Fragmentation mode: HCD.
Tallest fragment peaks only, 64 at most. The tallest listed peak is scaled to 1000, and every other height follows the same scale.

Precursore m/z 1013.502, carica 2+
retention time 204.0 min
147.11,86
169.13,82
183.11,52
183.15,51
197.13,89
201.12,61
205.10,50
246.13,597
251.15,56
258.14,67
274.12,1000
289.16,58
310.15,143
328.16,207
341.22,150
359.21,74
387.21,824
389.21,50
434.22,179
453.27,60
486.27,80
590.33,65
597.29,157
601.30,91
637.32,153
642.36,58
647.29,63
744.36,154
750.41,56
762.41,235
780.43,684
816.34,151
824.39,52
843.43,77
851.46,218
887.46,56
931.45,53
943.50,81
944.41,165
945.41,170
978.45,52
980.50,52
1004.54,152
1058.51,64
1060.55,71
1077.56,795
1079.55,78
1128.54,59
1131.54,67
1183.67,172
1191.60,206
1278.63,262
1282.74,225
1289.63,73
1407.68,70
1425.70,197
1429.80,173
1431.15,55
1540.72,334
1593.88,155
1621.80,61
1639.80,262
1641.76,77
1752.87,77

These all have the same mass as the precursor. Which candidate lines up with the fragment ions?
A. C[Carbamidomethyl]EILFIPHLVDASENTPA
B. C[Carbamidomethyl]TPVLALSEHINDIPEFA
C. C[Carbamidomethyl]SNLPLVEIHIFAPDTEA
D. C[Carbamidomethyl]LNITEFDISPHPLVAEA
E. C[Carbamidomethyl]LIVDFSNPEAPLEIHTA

E: C[Carbamidomethyl]LIVDFSNPEAPLEIHTA. The b and y ion matches total 0 for A, 0 for B, 0 for C, 3 for D and 15 for E.

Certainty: confident
Peak labels:
246.13 a2
251.15 IH internal
274.12 b2
310.15 y3-H2O
328.16 y3
359.21 a3
387.21 b3
453.27 PLEI internal
486.27 b4
601.30 b5
637.32 PEAPLE internal
762.41 y7-H2O
780.43 y7
851.46 y8
980.50 y9
1077.56 y10
1191.60 y11
1278.63 y12
1407.68 y13-H2O
1425.70 y13
1540.72 y14
1621.80 y15-H2O
1639.80 y15
1752.87 y16